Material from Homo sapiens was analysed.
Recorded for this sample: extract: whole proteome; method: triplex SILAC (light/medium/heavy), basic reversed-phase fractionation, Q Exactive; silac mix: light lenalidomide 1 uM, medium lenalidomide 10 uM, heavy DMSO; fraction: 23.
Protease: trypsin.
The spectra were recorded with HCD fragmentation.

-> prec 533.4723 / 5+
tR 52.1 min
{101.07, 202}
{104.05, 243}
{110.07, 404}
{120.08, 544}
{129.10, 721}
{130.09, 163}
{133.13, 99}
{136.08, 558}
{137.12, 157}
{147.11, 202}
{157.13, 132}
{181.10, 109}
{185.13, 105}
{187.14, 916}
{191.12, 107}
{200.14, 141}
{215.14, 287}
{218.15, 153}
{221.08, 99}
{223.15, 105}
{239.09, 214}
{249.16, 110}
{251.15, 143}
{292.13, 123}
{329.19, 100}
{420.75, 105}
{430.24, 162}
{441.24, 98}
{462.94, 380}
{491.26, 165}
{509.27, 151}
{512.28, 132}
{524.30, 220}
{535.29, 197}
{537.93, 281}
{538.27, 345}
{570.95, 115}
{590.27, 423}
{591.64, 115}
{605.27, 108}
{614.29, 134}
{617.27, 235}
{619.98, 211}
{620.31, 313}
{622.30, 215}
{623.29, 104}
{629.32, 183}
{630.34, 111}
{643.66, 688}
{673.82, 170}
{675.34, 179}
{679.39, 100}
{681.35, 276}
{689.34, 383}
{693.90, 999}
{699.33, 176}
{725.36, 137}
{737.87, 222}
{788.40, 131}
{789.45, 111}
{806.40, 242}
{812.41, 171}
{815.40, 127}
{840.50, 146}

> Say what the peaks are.
147.11 = y(1) +K, 218.15 = y(2) +A, 617.27 = y(11)++, 673.82 = y(12)++ +L, 737.87 = y(13)++ +K, 806.40 = y(14)++ +H, 537.93 = y(14)+++, 570.95 = y(15)+++ +V, 619.98 = y(16)+++ +F, 643.66 = y(17)+++ +A, 681.35 = y(18)+++ +L, 200.14 = b(2) +AK, 491.26 = b(4) +YQ, 622.30 = b(5) +M, 129.10 = y(1)-H2O, 130.09 = y(1)-NH3, 605.27 = b(5)-NH3, 788.40 = b(7)-H2O, 101.07 = imm Q, 104.05 = imm M, 110.07 = imm H, 120.08 = imm F, 136.08 = imm Y, 538.27 = y(14)+++ iso1, 620.31 = y(16)+++ iso1

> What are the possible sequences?
AKYQMLAFVHKLPC[Carbamidomethyl]RDDDGVTAK
Estimated probability: 99%
Alternatives: nothing close

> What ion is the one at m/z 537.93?
The m/z 537.93 peak is y(14)+++, meaning the last 14 residues (HKLPCRDDDGVTAK), charge 3+.